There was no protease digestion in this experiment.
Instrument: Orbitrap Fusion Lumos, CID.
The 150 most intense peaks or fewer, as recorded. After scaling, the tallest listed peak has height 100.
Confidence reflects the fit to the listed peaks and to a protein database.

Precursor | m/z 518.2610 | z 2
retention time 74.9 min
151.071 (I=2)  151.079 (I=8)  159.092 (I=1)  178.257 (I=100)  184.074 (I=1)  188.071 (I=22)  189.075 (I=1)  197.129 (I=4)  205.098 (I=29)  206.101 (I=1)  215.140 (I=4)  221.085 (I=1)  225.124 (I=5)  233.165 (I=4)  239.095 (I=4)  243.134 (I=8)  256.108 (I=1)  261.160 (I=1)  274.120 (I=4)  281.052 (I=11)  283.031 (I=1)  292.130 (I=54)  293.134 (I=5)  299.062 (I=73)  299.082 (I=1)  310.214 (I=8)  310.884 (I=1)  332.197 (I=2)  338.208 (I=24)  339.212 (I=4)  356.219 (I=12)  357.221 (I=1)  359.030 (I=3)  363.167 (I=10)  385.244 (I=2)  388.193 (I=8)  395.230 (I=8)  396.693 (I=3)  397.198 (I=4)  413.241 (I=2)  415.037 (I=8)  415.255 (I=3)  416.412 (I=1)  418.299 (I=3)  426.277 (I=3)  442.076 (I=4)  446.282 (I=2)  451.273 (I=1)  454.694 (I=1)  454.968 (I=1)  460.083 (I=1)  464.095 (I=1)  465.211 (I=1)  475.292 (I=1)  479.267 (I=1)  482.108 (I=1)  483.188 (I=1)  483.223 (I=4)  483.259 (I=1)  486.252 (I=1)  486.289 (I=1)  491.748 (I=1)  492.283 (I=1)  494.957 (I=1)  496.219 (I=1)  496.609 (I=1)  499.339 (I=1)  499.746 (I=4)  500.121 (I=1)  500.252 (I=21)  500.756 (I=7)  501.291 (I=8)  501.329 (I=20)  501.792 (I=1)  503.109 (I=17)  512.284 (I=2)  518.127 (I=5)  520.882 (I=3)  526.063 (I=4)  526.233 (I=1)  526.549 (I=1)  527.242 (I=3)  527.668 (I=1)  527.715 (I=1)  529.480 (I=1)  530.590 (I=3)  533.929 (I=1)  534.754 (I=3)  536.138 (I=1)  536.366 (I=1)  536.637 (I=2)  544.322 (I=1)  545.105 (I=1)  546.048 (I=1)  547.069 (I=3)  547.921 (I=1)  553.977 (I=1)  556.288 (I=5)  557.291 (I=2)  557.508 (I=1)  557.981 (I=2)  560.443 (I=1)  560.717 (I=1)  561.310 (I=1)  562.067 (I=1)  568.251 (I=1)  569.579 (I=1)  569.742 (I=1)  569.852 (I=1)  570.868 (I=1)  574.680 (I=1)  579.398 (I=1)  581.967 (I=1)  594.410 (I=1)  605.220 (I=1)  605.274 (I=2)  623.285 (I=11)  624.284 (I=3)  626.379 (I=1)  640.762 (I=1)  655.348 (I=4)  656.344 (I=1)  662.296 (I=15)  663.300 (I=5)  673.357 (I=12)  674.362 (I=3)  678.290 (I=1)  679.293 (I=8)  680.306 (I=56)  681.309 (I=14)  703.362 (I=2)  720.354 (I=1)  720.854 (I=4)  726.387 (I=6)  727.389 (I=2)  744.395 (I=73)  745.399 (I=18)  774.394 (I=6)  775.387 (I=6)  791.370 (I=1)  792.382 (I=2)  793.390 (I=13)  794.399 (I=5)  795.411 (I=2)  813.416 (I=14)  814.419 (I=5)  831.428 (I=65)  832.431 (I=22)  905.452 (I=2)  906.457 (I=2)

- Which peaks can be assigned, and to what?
  159.092 imm(W); 205.098 y1; 206.101 y1 isotope; 215.140 a2; 225.124 b2-H2O; 243.134 b2; 274.120 y2-H2O; 292.130 y2; 293.134 y2 isotope; 338.208 b3-H2O; 339.212 b3-H2O isotope; 356.219 b3; 357.221 b3 isotope; 363.167 y3; 385.244 a4; 395.230 b4-H2O; 413.241 b4; 492.283 b5-H2O; 526.233 y4; 605.274 y5-H2O; 623.285 y5; 624.284 y5 isotope; 655.348 b6-H2O; 662.296 y6-H2O; 663.300 y6-H2O isotope; 673.357 b6; 674.362 b6 isotope; 680.306 y6; 681.309 y6 isotope; 726.387 b7-H2O; 727.389 b7-H2O isotope; 744.395 b7; 745.399 b7 isotope; 775.387 y7-H2O; 793.390 y7; 794.399 y7 isotope; 813.416 b8-H2O; 814.419 b8-H2O isotope; 831.428 b8; 832.431 b8 isotope

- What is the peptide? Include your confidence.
  EIIGPYASW [99%]

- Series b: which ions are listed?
  b2, b3, b4, b6, b7 and b8.

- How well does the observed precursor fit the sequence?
  Calculated m/z 518.2609 implies an error of +0.1 ppm.

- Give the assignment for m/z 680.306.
  The ion y6 accounts for m/z 680.306: the last 6 residues (GPYASW), charge 1+.

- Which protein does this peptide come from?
  Ceramide synthase 5 (CERS5, Q8N5B7), residues 302 to 310.